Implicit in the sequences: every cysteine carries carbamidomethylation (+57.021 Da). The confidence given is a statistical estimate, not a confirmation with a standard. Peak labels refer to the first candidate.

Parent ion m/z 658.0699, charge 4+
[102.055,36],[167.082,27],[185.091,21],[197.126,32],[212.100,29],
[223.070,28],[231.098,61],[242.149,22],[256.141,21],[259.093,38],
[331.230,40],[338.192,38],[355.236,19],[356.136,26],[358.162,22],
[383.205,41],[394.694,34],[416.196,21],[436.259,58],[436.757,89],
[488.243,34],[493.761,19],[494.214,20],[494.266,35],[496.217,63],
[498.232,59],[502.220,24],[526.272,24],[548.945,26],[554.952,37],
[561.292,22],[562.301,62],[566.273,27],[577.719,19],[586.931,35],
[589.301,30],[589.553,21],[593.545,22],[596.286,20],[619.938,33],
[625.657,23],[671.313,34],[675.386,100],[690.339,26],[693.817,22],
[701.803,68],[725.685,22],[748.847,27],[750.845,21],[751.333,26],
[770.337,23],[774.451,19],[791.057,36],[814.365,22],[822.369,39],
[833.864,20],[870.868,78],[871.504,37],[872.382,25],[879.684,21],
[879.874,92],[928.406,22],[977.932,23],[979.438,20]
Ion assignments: 102.06 (a1); 231.10 (a2); 259.09 (b2); 331.23 (y3); 338.19 (y6(2+)); 383.21 (PWV internal); 416.20 (CALA internal); 436.26 (y8(2+)); 498.23 (PWVD internal); 562.30 (y5); 593.55 (y21(4+)); 675.39 (y6); 690.34 (y12(2+)); 774.45 (y7); 871.50 (y8)
Candidate sequences: {"EEPWVDPNSPVLLEDPVLCALAK and a calcium ion in place of two protons (+37.947 Da), position not fixed by the fragments": 0.40}
Neutral mass: 2628.250 Da

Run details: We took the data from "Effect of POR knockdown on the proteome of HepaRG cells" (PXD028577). Sample origin: Homo sapiens. The digesting enzyme was trypsin. Spectrometer: 6550 iFunnel Q-TOF LC/MS.